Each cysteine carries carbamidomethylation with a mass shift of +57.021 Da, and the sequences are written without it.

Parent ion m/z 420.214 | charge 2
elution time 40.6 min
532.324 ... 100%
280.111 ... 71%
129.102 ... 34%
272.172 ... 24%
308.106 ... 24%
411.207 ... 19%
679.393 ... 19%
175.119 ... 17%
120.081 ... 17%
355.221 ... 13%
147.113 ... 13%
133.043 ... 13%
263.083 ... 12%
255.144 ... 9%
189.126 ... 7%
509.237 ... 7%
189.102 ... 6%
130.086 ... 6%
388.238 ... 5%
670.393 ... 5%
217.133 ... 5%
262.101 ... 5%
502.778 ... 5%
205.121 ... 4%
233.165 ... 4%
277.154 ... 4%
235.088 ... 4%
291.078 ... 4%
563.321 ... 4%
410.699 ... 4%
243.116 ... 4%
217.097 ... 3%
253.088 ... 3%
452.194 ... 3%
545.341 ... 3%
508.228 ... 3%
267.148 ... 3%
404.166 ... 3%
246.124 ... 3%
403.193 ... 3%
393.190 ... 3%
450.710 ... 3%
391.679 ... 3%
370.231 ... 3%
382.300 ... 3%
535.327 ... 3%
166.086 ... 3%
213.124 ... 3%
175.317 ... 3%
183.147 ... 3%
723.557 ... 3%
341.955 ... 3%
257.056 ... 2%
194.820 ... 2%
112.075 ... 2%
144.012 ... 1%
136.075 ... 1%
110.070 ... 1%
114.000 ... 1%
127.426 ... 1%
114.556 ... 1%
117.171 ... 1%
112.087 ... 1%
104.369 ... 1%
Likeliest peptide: CFLFPR
Reliability: moderate
Measured neutral mass: 838.413 Da
Annotated peaks:
112.087  imm. R-NH3
120.081  imm. F
133.043  a1
175.119  y1
255.144  y2-NH3
272.172  y2
280.111  a2
308.106  b2
411.207  parent-H2O 2+
532.324  y4
679.393  y5

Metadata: Conditions of this sample: run type: standard. Fragmentation used: HCD. Origin: chemical peptide synthesis.